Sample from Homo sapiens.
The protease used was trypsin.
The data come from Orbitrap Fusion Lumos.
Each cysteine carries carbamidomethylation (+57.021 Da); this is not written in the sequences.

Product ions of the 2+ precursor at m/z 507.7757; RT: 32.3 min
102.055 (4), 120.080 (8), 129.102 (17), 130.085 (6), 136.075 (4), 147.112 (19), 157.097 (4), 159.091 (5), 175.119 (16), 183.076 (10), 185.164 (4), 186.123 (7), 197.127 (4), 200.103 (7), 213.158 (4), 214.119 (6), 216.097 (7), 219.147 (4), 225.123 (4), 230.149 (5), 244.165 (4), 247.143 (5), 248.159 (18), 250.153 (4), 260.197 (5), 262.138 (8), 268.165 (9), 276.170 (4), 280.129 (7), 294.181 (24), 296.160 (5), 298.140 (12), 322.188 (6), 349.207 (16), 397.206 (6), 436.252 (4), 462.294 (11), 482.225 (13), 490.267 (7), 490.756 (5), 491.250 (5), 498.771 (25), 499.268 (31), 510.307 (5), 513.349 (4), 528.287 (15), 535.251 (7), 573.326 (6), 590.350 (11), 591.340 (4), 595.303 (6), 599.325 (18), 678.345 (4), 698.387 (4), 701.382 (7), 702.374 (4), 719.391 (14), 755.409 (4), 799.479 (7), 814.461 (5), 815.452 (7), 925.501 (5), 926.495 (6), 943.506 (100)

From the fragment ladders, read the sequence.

Precursor m/z = 507.7757, charge = 2+, neutral mass = 1013.537 Da.

y ladder, read from the C-terminal end, beginning with water plus a proton (19.018):
y1 147.112: +128.094 = K
y2 248.159: +101.047 = T
y3 349.207: +101.048 = T
y4 462.294: +113.087 = L/I
y5 591.340: +129.046 = E
y6 719.391: +128.051 = Q
Subtracting the last y ion from MH+: 295.15 = an unresolved gap

For the b series, read from the N-terminus and start from a proton (1.007):
b 183.076: +182.069 = an unresolved gap
b 296.160: +113.084 = L/I

These steps get as far as [182.069]LQELTTK, leaving the gaps open. I and L are not distinguished.

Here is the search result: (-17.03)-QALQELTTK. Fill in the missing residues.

Gap 182.069 -> (-17.03)-QA (182.069)
Peptide mass: 1013.539 Da (calculated).

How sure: firm
Identified fragments: 102.06 imm(E); 129.10 y1-H2O; 130.09 y1-NH3; 147.11 y1; 183.08 b2; 230.15 y2-H2O; 248.16 y2; 268.17 a3; 296.16 b3; 349.21 y3; 462.29 y4; 498.77 precursor-H2O^2+; 499.27 precursor-NH3^2+; 535.25 b5-H2O; 573.33 y5-H2O; 591.34 y5; 701.38 y6-H2O; 702.37 y6-NH3; 719.39 y6; 814.46 y7-H2O; 815.45 y7-NH3